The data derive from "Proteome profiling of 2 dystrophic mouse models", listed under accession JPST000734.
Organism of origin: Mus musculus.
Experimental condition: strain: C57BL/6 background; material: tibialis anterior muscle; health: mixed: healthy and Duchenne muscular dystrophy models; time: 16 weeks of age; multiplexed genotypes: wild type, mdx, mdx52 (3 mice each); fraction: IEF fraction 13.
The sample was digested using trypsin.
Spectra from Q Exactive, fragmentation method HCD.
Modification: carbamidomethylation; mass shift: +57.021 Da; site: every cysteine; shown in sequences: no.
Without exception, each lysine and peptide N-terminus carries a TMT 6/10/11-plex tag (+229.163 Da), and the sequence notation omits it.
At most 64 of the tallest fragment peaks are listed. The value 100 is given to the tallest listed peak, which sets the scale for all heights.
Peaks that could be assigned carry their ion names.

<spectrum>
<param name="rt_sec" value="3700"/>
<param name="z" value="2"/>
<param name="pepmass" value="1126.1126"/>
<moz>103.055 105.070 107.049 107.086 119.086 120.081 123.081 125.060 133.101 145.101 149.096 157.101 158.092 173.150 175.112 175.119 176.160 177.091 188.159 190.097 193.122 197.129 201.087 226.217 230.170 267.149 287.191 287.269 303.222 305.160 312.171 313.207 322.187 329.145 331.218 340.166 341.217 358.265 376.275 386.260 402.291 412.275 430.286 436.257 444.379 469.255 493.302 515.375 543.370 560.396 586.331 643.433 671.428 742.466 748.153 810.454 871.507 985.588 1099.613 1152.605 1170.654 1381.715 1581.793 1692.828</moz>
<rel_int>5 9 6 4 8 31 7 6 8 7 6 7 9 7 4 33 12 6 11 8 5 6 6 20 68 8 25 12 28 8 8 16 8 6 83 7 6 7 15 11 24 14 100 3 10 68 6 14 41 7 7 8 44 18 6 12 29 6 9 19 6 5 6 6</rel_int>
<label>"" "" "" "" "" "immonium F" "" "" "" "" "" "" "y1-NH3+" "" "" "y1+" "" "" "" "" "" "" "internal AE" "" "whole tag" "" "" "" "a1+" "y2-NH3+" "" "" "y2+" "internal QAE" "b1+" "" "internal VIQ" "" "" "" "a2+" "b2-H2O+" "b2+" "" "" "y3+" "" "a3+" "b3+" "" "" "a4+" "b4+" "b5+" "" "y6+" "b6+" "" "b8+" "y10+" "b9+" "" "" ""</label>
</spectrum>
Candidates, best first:
#1 TVIQAEIDAAAELIDFFR: almost certain
Precursor mass error: +0.3 ppm; Explained intensity: 68%; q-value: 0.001; Source protein: Delta-1-pyrroline-5-carboxylate dehydrogenase, mitochondrial (Aldh4a1, Q8CHT0); Residues: 153-170; Observed mass: 2250.211 Da; Order taken from the database: I7-D8, A10-E12, L13-D15